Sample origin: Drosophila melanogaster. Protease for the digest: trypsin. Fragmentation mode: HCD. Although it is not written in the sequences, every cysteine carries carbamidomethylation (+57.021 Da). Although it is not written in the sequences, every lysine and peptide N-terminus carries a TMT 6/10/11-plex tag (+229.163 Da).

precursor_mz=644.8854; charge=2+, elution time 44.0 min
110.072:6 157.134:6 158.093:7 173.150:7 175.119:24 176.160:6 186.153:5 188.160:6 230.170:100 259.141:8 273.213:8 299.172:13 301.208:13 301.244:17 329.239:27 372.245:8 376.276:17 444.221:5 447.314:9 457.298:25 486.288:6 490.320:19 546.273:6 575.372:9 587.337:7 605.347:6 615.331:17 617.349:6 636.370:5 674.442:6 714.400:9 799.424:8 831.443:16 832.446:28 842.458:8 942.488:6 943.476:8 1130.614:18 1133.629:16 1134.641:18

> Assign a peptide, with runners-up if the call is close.
* AANEVQAK | 99%

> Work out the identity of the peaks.
230.17 is cleaved tag | 273.21 is a1 | 299.17 is VQA internal | 301.21 is b1 | 372.25 is b2 | 376.28 is y1 | 447.31 is y2 | 486.29 is b3 | 575.37 is y3 | 587.34 is a4 | 615.33 is b4 | 636.37 is precursor-NH3++ | 674.44 is y4 | 714.40 is b5 | 842.46 is b6

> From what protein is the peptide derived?
28S rRNA (uridine-N(3))-methyltransferase (ptch, A1Z830), residues 59 to 66 (not unique: other genes encoding it, 1).

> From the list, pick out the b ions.
b1, b2, b3, b4, b5 and b6.

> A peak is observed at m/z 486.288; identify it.
m/z 486.288 = b3; the first 3 residues (AAN), charge 1+.

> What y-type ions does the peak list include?
y1, y2, y3 and y4.